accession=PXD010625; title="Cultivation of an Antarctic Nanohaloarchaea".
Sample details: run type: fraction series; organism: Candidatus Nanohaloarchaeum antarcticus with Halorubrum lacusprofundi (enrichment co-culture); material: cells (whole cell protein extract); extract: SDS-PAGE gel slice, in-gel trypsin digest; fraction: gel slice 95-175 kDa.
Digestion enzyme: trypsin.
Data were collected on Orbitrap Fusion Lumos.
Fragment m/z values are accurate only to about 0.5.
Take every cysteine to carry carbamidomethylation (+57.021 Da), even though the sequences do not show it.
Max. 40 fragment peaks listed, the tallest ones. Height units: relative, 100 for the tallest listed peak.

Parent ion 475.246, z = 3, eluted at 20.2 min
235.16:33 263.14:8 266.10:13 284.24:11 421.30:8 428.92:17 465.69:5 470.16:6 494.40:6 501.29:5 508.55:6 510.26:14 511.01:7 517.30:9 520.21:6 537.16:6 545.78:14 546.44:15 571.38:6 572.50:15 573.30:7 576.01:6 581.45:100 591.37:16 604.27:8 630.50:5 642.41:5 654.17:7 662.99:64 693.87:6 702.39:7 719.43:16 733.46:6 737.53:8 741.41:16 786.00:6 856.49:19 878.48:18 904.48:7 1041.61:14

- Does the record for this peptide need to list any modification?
  No, nothing to report.

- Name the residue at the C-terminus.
  Lysine, symbol K.

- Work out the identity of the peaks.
  284.24 y2 +HK, 421.30 y3 +H, 520.21 y4 +V, 591.37 y5 +A, 719.43 y6 +Q, 856.49 y7 +H, 428.92 y7(2+), 510.26 y8(2+) +Y, 545.78 y9(2+) +A, 581.45 y10(2+) +A, 662.99 y11(2+) +Y, 263.14 b2 +VY, 904.48 b8, 266.10 y2-H2O, 702.39 y6-NH3, 630.50 b11-H2O(2+), 235.16 a2

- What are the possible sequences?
  VYAAYHQAVHHK [99%]